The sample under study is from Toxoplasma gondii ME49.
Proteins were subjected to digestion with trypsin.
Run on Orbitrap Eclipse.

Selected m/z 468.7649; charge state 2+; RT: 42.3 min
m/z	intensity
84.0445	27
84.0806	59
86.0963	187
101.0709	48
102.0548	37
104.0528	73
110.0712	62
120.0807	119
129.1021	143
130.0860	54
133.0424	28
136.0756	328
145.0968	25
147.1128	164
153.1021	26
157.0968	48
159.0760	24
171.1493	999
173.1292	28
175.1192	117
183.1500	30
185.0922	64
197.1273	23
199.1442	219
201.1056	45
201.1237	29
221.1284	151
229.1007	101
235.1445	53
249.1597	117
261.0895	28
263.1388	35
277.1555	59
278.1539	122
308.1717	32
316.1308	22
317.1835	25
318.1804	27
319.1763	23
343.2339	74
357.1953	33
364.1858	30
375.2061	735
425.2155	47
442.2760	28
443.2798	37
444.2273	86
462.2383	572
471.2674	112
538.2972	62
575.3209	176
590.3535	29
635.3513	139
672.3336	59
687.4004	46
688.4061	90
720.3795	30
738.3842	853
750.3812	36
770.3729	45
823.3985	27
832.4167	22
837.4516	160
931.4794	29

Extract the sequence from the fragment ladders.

The precursor at m/z 468.7649 with charge 2+ has a neutral mass of 935.515 Da.

y ladder as read from the C-terminus, with water plus a proton (19.018) as the base:
y1 147.1128: +128.0950 = K
y2 278.1539: +131.0411 = M
y3 375.2061: +97.0522 = P
y4 462.2383: +87.0322 = S
y5 575.3209: +113.0826 = L/I
y6 738.3842: +163.0633 = Y
y7 837.4516: +99.0674 = V
End of the y ladder to MH+: 99.07 = V

The peptide assignment is VVYISPMK, for which the calculated mass is 935.515 Da. The ladders do not distinguish L from I.

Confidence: 0.99
Fragment ions: imm K-NH3 at 84.0806; imm L/I at 86.0963; imm M at 104.0528; y1-H2O at 129.1021; y1-NH3 at 130.0860; imm Y at 136.0756; y1 at 147.1128; internal SP-CO at 157.0968; a2 at 171.1493; internal IS-CO at 173.1292; internal SP at 185.0922; b2 at 199.1442; internal PM-CO at 201.1056; internal IS at 201.1237; internal PM at 229.1007; internal VY-CO at 235.1445; internal YI-CO at 249.1597; internal VY at 263.1388; internal YI at 277.1555; y2 at 278.1539; internal SPM at 316.1308; y3-H2O at 357.1953; internal YIS at 364.1858; y3 at 375.2061; y4-H2O at 444.2273; y4 at 462.2383; y5 at 575.3209; y6-H2O at 720.3795; y6 at 738.3842; y7 at 837.4516
Further peaks fit a co-eluting peptide: SRLNPSDPLSYR (3+, m/z 468.91): y1 at 175.1192; y3 at 425.2155; b4 at 471.2674; y4 at 538.2972; y5 at 635.3513; y6 at 750.3812